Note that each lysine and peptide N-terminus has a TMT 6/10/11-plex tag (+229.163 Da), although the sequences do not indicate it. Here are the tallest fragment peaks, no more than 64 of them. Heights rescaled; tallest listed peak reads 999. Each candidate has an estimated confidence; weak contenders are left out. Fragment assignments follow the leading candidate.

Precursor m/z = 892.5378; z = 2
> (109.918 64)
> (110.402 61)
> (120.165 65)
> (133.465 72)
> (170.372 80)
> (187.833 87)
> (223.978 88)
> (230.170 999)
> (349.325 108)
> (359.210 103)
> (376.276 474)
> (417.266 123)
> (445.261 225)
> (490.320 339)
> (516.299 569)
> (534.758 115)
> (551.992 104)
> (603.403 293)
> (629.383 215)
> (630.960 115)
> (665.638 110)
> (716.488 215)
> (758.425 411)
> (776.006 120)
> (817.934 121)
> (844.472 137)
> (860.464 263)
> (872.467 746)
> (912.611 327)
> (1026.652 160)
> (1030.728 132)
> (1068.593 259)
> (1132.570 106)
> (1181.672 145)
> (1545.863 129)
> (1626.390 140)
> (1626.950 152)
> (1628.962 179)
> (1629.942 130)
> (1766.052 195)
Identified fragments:
- 376.276: y1
- 490.320: y2
- 603.403: y3
- 716.488: y4
- 912.611: y6
- 1026.652: y7
- 445.261: b3
- 516.299: b4
- 629.383: b5
- 758.425: b6
- 872.467: b7
- 1068.593: b9
- 1181.672: b10
- 417.266: a3
- 844.472: a7
- 230.170: tag ion
Rank 1: SGAALENPVLLNK (confidence 0.99)
Elemental formula: C74[13C]8H140N18[15N]2O23
Error: +0.1 ppm
Intensity explained: 67%
Bonds covered: 9 of 12
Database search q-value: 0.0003
Organism: Canis lupus
Neutral mass: 1783.061 Da
Residues whose order the peaks leave open: S1-A3, P8-V9

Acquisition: The sample analysed here came from Canis lupus familiaris. Recorded for this sample: strain: MDCK-II. enzyme=trypsin. The peptides were measured on Orbitrap Fusion Lumos.